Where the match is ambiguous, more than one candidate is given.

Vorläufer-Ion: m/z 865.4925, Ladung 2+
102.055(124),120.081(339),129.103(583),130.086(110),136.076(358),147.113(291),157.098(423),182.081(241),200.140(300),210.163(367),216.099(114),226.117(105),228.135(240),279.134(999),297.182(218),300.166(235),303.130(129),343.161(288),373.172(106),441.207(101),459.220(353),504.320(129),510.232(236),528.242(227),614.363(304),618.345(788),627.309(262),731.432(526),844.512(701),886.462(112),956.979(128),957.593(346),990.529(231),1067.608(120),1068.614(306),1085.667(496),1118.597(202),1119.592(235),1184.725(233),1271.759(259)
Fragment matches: y1 +K = 147.113 | y6 = 618.345 | y7 +I = 731.432 | y8 +I = 844.512 | y9 +I = 957.593 | y10 +Q = 1085.667 | y11 +V = 1184.725 | y12 +S = 1271.759 | b1 +[+43.0058]-L = 157.098 | b4 +SNT = 459.220 | b8 = 886.462 | y1-NH3 = 130.086 | b2-H2O = 226.117 | b4-H2O = 441.207 | b5-H2O = 528.242 | b6-H2O = 627.309 | a1 = 129.103 | int(VQ-CO) = 200.140 | int(NT) = 216.099 | int(VQ) = 228.135 | int(SNT) = 303.130 | int(GTDV) = 373.172
Suggested sequence: [+43.0058]-LSNTSVQIIIGTDVVK, 85%
Modifications: carbamylation on the N-terminus; Elemental formula: C75H132N20O26; Mass error: +4.8 ppm; Intensity explained: 57%; Bond coverage: 9 of 15; Protein match: PTS system, glucose-like IIBC component (CD630_30890, Q184S5); Location: 442-457; Organism: Clostridioides difficile; Order not fixed by the main ion series: S2-T4, G11-V15

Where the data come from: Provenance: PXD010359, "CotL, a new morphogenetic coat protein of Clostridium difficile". Sampled organism(s): Clostridioides difficile 630. Sample details: strain: 630; material: spores; extract: total spore proteins, urea 8 M. Proteolytic enzyme: trypsin. Instrument: Q Exactive HF, HCD.